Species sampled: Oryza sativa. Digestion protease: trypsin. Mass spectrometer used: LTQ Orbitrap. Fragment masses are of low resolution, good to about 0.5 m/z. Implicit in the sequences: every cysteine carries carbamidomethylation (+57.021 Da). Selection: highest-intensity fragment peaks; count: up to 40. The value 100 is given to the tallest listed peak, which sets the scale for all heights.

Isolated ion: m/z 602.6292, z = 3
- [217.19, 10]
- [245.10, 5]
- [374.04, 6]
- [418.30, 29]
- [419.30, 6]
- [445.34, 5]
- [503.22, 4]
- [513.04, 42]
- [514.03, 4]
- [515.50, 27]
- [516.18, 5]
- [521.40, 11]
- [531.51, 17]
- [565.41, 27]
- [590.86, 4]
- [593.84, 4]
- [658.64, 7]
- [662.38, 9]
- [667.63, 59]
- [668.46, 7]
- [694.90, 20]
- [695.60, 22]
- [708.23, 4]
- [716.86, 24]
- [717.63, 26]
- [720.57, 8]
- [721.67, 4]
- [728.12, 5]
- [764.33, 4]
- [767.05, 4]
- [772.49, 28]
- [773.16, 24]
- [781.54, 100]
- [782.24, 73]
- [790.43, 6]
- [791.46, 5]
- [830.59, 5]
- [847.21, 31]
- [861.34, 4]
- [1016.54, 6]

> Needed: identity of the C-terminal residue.
Lysine, K.

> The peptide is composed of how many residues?
Peptide length = 16 residues.

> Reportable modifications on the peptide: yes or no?
Modifications to report: none.

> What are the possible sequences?
LMEVHGDYAKEDIGTK
Reliability: very high, 99%
Not ruled out: nothing close

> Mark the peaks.
781.54 y14 2+, 782.24 b7, 667.63 y12 2+, 513.04 y9 2+, 847.21 y15 2+, 418.30 y4, 772.49 y7-H2O or y14-H2O 2+, 565.41 y15 3+, 515.50 y14-H2O 3+ or y5-H2O, 716.86 y13 2+, 694.90 b12 2+, 521.40 y14 3+, 217.19 a2, 662.38 y6, 1016.54 b9, 374.04 b3, 419.30 y4 isotope, 790.43 y7, 830.59 b15 2+, 245.10 b2, 764.33 b7-H2O, 861.34 y8

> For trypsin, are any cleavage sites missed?
1 found, after K10.

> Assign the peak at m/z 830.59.
The peak at m/z 830.59 comes from b15 2+, that is, the first 15 residues (LMEVHGDYAKEDIGT), charge 2+.

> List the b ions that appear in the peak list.
b2, b3, b7, b9, b12 and b15.

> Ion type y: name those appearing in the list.
y4, y6, y7, y8, y9, y12, y13, y14 and y15.